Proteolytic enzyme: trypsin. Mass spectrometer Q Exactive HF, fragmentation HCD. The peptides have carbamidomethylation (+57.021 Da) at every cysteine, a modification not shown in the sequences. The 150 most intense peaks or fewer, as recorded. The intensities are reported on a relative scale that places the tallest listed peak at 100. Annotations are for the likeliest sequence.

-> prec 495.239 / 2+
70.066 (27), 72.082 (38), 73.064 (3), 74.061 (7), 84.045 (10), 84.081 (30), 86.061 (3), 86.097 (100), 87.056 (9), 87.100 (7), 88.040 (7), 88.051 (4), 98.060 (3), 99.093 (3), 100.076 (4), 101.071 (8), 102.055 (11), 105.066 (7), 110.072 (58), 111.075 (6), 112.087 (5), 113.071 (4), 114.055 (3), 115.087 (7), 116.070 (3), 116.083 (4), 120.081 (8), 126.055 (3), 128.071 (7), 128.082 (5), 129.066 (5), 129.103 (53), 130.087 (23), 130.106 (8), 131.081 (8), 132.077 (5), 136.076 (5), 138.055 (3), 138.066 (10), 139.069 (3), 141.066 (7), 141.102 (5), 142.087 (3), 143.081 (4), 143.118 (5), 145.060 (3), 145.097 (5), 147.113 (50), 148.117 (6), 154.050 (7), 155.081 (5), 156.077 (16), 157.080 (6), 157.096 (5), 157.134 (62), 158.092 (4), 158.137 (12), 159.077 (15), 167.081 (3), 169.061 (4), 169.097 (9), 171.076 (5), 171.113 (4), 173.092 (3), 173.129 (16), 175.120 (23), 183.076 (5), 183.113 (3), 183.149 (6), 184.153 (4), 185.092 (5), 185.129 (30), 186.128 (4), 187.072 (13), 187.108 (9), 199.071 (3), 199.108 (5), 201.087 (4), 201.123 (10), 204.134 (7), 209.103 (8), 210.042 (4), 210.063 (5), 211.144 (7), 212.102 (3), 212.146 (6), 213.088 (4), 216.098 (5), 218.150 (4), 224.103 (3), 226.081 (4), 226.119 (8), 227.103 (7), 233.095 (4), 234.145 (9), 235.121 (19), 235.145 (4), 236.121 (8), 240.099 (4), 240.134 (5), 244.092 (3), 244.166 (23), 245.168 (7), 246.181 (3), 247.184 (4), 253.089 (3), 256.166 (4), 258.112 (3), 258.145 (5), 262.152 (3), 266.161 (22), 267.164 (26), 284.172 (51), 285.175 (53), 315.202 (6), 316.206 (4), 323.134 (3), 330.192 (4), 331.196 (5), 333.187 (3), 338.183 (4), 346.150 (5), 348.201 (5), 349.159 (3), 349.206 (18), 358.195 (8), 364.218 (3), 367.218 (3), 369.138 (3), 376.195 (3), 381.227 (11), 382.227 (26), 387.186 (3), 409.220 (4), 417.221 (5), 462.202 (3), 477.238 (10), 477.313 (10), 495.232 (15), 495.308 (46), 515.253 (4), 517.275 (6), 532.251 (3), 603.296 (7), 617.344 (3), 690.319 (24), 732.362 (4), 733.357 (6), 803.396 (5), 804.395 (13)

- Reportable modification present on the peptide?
  Nope.

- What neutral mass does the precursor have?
  988.463 Da [(m/z − 1.00728) × 2].

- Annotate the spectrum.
  84.05 = Imm-Q-NH3, 86.10 = Imm-L/I, 87.06 = Imm-N, 87.10 = Imm-L/I M+1, 88.04 = a1, 101.07 = Imm-Q, 112.09 = Imm-R-NH3, 158.09 = y1-NH3, 159.08 = a2, 169.06 = b2-H2O, 175.12 = y1, 187.07 = b2, 258.11 = y4-NH3 2+, 387.19 = b4, 417.22 = y3, 532.25 = y4, 690.32 = y6, 803.40 = y7

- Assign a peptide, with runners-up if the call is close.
  DAISADNQR (confidence 0.98)

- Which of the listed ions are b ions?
  b2 and b4.